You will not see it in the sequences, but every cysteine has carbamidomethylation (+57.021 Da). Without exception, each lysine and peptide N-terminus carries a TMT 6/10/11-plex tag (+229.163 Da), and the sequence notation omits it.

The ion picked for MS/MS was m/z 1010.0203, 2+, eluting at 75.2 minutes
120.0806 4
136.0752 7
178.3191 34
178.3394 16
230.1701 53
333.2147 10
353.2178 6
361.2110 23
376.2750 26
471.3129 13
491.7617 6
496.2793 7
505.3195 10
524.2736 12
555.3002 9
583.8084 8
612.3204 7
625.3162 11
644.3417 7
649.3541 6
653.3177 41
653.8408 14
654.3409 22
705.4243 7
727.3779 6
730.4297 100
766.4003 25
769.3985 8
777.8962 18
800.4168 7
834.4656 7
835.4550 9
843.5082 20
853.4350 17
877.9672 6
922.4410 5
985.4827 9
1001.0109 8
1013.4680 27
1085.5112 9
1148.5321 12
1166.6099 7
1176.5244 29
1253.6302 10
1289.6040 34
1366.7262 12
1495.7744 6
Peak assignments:
y1 +K 376.28
y2 +E 505.32
y4 +PQ 730.43
y5 +L 843.51
y7 +CY 1166.61
y7++ 583.81
y8 +S 1253.63
y9 +L 1366.73
y10 +E 1495.77
b1 +M 361.21
b2 +Y 524.27
b3 +E 653.32
b4 +L 766.40
b5 +S 853.44
b6 +C 1013.47
b7 +Y 1176.52
b8 +L 1289.60
a1 333.21
a2 496.28
a3 625.32
a7 1148.53
precursor-H2O++ 1001.01
immonium Y 136.08
intact tag 230.17
Best candidate: MYELSCYLPQEK - confident
Mods: only the fixed ones
Monoisotopic mass: 2018.0259 Da
Backbone bonds with an ion: 10 of 11
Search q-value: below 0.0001
Protein: Myoferlin (MYOF, Q9NZM1)
Precursor neutral mass: 2018.026 Da

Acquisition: Organism: Homo sapiens. The study tests whether reduced nicotinamide mononucleotide (NMNH) raises NAD+ and NADH more strongly than NMN and how it affects glycolysis, the TCA cycle and cell growth. Proteomics of human cultured cells treated with NMNH or control used TMT sixplex labelling, so each run holds a mix of conditions, apparently split into HPLC fractions. Sample conditions: material: cultured cells. Cleavage enzyme: trypsin. Instrument used: Orbitrap Fusion Lumos. Fragmentation used: HCD.